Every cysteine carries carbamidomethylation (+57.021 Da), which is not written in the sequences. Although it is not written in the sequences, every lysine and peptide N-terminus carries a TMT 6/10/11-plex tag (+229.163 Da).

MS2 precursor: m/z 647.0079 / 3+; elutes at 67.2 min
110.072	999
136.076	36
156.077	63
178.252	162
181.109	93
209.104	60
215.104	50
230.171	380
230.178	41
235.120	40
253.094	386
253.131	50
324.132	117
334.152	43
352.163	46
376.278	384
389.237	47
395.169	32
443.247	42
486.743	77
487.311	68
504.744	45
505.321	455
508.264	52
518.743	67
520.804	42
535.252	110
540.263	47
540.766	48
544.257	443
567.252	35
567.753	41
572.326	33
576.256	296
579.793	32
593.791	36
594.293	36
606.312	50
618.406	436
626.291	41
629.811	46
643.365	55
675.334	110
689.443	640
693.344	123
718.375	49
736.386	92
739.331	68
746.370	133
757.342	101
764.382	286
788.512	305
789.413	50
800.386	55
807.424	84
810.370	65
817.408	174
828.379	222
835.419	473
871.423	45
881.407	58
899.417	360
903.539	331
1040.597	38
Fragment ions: Imm-H (110.072), y(4) (689.443), y(2) (505.321), y(3) (618.406), internal HD (253.094), y(1) (376.278), tag ion (230.171), b(6) (899.417), y(6) (903.539), y(5) (788.512), b(8)++ (576.256), b(5) (828.379), internal AHD (324.132), b(4) (757.342), internal AH-CO (181.109), y(2)-H2O (487.311), b(4)-H2O (739.331), b(7)++ (518.743), b(5)-H2O (810.370), internal AH (209.104), b(6)-H2O (881.407), a(5) (800.386), internal DV (215.104), internal HDV (352.163), a(6) (871.423), y(7)++ (520.804), b(8)-H2O++ isotope (567.753), y(7) (1040.597), Imm-Y (136.076), b(8)-H2O++ (567.252), internal AAHD (395.169)
Interpretation: M[Dioxidation]NYSAAHDVALEK - probable, 90%
Modified residues: dioxidation on M1 | Chemical formula: C78[13C]8H137N19[15N]2O27S | Share of listed intensity explained: 66% | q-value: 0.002 | From protein: DUF3786 domain-containing protein (Dhaf_3721, B8FRH7) | Protein positions: 1-13 | Species: Desulfitobacterium hafniense | Neutral mass: 1938.002 Da | Residues the ladder does not order: M1-S4

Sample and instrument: Organism: Desulfitobacterium hafniense DCB-2. The sample: strain: DCB-2; material: cells; extract: OFF-Gel peptide fraction; fraction: 05. Proteins were cut into peptides with trypsin. Measured on Orbitrap Fusion Lumos (HCD).